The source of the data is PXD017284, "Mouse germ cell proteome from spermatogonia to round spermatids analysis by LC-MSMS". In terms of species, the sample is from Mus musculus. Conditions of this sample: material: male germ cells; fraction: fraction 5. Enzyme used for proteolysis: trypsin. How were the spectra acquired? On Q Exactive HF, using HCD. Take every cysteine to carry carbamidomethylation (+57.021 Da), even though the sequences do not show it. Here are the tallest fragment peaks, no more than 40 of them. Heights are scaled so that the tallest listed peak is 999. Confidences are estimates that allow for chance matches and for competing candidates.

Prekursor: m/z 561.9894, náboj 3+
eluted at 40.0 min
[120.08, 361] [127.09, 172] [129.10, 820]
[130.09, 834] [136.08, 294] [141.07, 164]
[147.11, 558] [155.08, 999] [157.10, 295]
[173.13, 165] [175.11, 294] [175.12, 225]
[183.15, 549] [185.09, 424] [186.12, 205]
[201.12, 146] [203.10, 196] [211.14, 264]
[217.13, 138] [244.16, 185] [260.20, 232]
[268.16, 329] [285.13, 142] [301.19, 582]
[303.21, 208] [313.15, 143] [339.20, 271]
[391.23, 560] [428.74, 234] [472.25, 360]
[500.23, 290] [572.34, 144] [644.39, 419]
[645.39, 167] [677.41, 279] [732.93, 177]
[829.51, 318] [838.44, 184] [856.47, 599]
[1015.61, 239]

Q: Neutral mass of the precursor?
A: Result 1682.946 Da; calc: (m/z − 1.00728) × 3.

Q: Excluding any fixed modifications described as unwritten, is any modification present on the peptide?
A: None.

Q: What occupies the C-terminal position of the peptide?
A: Lysine, i.e. K.

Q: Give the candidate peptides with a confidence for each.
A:
* TTQPIQSVGKPSSIIK [0.99]

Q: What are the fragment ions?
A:
147.11,y(1)
260.20,y(2)
644.39,y(6)
829.51,y(8)
1015.61,y(10)
572.34,y(11)^2
677.41,y(13)^2
203.10,b(2)
129.10,y(1)-H2O
130.09,y(1)-NH3
732.93,y(14)-NH3^2
185.09,b(2)-H2O
313.15,b(3)-H2O
175.11,a(2)
339.20,QPI internal

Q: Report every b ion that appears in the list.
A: b2.